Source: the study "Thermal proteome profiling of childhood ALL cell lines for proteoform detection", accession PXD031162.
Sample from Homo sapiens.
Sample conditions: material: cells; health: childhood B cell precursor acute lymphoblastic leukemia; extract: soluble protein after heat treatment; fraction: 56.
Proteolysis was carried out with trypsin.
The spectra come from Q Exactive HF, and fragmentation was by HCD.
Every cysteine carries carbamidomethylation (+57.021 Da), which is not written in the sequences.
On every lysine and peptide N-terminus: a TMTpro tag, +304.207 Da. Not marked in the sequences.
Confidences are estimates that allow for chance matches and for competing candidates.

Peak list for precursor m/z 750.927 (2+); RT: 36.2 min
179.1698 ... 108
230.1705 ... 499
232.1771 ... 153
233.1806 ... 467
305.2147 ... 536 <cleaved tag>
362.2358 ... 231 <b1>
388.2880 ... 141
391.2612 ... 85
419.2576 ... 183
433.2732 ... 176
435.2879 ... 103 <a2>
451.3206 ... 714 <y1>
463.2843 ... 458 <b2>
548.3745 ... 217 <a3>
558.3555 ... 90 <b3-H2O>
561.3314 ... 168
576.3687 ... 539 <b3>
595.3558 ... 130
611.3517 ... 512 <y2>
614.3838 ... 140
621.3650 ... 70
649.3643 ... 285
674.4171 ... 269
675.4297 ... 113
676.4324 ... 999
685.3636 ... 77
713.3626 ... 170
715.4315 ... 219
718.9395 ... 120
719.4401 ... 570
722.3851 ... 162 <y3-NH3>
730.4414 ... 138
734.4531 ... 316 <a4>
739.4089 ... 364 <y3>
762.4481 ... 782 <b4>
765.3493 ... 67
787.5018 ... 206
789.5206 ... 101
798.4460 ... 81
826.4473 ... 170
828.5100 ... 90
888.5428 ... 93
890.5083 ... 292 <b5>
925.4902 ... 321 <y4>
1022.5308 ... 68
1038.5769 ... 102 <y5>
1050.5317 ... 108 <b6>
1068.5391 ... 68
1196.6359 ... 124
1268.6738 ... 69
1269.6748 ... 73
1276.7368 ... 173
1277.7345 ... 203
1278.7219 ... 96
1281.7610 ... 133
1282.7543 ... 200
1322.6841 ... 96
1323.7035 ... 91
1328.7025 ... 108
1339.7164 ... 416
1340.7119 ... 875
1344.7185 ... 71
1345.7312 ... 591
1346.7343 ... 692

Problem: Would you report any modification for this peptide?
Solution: No modifications to list.

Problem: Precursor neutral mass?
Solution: 1499.839 Da. Working: subtract the proton mass 1.00728 from the m/z, then multiply by 2.

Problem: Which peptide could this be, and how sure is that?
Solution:
  GTLWQCK	99%

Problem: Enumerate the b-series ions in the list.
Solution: b1, b2, b3, b4, b5 and b6.

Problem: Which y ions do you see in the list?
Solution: y1, y2, y3, y4 and y5.